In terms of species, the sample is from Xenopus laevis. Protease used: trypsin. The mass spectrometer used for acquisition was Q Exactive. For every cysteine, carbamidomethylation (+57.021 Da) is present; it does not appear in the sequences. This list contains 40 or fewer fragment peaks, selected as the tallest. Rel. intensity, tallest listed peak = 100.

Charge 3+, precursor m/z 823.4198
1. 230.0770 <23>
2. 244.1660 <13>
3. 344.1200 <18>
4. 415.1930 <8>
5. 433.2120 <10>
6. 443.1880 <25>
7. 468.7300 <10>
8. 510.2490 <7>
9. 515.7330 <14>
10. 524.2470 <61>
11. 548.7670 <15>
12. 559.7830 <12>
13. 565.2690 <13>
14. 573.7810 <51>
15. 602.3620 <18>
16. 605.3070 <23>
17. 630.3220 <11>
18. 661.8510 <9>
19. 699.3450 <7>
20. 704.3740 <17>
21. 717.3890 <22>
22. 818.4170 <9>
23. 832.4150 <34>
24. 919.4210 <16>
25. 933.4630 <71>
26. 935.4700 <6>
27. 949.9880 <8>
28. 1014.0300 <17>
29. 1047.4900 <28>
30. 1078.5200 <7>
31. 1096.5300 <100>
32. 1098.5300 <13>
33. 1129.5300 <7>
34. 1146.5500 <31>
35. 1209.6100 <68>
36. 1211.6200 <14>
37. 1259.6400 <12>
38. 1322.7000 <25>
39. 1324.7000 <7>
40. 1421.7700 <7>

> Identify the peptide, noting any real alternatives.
{"NDNVKQGYQVILYTDDTTRPK": "very high"}

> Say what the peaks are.
m/z 1096.5300: y9
m/z 933.4630: y8
m/z 1209.6100: y10
m/z 524.2470: b9++
m/z 573.7810: b10++
m/z 832.4150: y7
m/z 1146.5500: b10
m/z 1047.4900: b9
m/z 443.1880: b4
m/z 1322.7000: y11
m/z 605.3070: y10++
m/z 230.0770: b2
m/z 717.3890: y6
m/z 344.1200: b3
m/z 602.3620: y5
m/z 919.4210: b8
m/z 548.7670: y9++
m/z 515.7330: b9-NH3++
m/z 244.1660: y2
m/z 565.2690: b10-NH3++
m/z 1259.6400: b11
m/z 630.3220: b11++
m/z 661.8510: y11++
m/z 415.1930: a4
m/z 1078.5200: y9-H2O
m/z 699.3450: b6
m/z 1421.7700: y12
m/z 1129.5300: b10-NH3

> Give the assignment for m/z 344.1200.
The ion b3 gives the peak at m/z 344.1200; it corresponds to the first 3 residues (NDN), charge 1+.

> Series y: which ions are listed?
y2, y5, y6, y7, y8, y9, y10, y11 and y12.

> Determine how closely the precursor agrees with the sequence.
The theoretical m/z is 823.4187, which gives an error of +1.3 ppm.